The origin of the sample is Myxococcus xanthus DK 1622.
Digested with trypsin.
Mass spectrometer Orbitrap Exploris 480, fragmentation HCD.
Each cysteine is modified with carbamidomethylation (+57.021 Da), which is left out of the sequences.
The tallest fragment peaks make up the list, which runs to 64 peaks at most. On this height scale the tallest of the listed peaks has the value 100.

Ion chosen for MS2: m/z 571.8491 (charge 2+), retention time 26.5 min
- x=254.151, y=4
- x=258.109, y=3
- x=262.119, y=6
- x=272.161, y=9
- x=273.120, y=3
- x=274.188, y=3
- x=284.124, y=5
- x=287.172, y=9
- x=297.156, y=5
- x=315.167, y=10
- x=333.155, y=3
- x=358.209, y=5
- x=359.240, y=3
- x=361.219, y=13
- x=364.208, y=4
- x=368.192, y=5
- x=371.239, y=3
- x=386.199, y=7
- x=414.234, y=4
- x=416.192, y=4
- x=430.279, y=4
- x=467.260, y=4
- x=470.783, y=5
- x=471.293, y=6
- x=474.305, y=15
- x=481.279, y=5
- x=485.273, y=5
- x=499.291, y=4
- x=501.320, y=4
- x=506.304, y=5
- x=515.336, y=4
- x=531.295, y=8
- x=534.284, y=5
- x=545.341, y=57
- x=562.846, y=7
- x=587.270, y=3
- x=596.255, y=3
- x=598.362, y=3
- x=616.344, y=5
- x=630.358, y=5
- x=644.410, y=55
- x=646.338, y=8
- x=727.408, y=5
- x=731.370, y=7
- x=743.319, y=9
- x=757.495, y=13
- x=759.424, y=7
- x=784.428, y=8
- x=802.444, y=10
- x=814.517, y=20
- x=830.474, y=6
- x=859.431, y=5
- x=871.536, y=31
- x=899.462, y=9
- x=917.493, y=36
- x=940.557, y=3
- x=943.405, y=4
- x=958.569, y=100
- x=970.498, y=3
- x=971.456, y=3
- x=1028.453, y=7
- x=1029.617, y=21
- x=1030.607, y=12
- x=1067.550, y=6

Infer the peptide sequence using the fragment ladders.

The neutral mass calculated from the precursor m/z 571.8491 and charge 2+ is 1141.684 Da.

The y series goes from the C-terminus, and its starting value is water plus a proton (19.018):
y2 274.188: +255.170 = perhaps R + V (order unknown)
y3 361.219: +87.031 = S
y4 474.305: +113.086 = L/I
y5 545.341: +71.036 = A
y6 644.410: +99.069 = V
y7 757.495: +113.085 = L/I
y8 814.517: +57.022 = G
y9 871.536: +57.019 = G
y10 958.569: +87.033 = S
y11 1029.617: +71.048 = A
From the last y ion to the intact peptide (MH+): 113.07 = L/I

From a start of one proton (1.007), the b ions read from the N-terminal end:
b? 272.161: +271.154 = residues left unassigned
b? 499.291: +227.130 = perhaps A + R, or L/I + N, or Q + V (order unknown)
b? 598.362: +99.071 = V

Reading, N- to C-terminus: LASGGLVALS<255.170> (unresolved stretches are given as masses). Read L as L or I.

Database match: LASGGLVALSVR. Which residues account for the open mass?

Gap 255.170 -> VR (255.170)
The whole peptide comes to 1141.682 Da, against 1141.684 measured.

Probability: 99%
Assignments:
b3-H2O	254.151
b3	272.161
int. ASGG	273.120
y2	274.188
int. SGGL	315.167
y3	361.219
b5-H2O	368.192
y10-H2O 2+	470.783
a6	471.293
y4	474.305
b6-H2O	481.279
b6	499.291
y11-H2O 2+	506.304
y5	545.341
precursor-H2O 2+	562.846
b7	598.362
y6	644.410
y7	757.495
y8	814.517
y9	871.536
y10-H2O	940.557
y10	958.569
y11	1029.617
Likely also present: NFATITPADGPVQIDR, charge 3, m/z 572.30; its peaks: b2 262.119, b3 333.155, y5 630.358, y6 727.408, y7 784.428, y8 899.462, y9 970.498, y10 1067.550